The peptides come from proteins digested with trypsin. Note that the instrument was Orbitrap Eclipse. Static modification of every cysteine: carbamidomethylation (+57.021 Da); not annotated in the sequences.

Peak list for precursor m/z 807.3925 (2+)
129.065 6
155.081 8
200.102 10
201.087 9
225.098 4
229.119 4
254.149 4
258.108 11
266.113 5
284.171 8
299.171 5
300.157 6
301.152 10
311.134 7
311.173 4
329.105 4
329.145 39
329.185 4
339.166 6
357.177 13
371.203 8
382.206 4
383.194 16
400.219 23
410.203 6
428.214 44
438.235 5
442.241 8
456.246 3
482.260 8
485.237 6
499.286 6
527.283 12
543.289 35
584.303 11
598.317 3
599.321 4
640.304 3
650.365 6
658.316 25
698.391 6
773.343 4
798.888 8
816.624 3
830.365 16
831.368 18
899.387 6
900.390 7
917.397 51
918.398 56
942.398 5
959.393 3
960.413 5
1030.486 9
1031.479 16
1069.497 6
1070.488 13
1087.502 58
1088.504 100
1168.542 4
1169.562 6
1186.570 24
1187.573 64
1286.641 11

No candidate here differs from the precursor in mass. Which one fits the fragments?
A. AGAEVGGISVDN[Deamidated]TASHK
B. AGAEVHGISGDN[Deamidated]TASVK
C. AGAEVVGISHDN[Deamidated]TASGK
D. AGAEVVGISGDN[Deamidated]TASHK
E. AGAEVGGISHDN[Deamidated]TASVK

Answer: D
Count the b and y ions that match: 12 for A, 5 for B, 11 for C, 17 for D and 6 for E.

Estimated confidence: 0.99
Interpreted peaks:
129.07	b2
200.10	b3
201.09	internal AE
225.10	internal SH
229.12	internal EV
258.11	internal GAE
284.17	y2
300.16	internal AEV
301.15	a4
311.13	b4-H2O
329.15	b4
357.18	internal GAEV
371.20	y3
400.22	a5
410.20	b5-H2O
428.21	b5
442.24	y4
499.29	a6
527.28	b6
543.29	y5
584.30	b7
640.30	y6-H2O
658.32	y6
773.34	y7
830.37	y8
899.39	y9-H2O
917.40	y9
918.40	y9 iso1
1030.49	y10
1069.50	y11-H2O
1087.50	y11
1186.57	y12